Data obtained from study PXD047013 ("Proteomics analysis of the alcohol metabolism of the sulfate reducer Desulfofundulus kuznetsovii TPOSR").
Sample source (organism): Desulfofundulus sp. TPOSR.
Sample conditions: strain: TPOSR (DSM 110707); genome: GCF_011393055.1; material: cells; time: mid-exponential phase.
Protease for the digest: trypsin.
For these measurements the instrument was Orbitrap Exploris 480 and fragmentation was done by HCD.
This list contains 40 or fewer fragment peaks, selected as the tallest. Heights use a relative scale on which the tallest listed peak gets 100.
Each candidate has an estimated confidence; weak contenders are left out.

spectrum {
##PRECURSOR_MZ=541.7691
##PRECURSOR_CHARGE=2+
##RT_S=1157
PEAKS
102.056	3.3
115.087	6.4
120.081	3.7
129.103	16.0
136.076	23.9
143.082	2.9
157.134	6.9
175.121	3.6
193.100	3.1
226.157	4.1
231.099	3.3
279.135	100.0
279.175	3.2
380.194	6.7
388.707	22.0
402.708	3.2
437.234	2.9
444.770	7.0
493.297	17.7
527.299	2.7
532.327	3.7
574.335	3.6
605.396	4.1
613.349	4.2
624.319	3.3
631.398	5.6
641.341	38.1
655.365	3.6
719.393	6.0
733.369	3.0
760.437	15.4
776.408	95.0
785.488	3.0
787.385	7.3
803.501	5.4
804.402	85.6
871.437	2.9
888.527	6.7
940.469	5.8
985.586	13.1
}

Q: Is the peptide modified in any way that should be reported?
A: Nope.

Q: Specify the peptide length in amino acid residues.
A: Number of residues: 9.

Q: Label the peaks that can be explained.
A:
m/z 115.087: a2
m/z 136.076: immonium Y
m/z 143.082: b2
m/z 279.135: y2
m/z 402.708: b7^2
m/z 527.299: b5
m/z 613.349: a6
m/z 624.319: b6-NH3
m/z 641.341: b6
m/z 776.408: a7
m/z 787.385: b7-NH3
m/z 804.402: b7
m/z 940.469: y7

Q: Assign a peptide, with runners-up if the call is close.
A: AALRDNYPY (95%)

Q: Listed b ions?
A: b2, b5, b6 and b7.

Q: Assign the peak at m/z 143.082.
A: m/z 143.082 is b2: the first 2 residues (AA), charge 1+.

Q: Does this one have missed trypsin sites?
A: Cleavage was missed after R4, for a total of 1.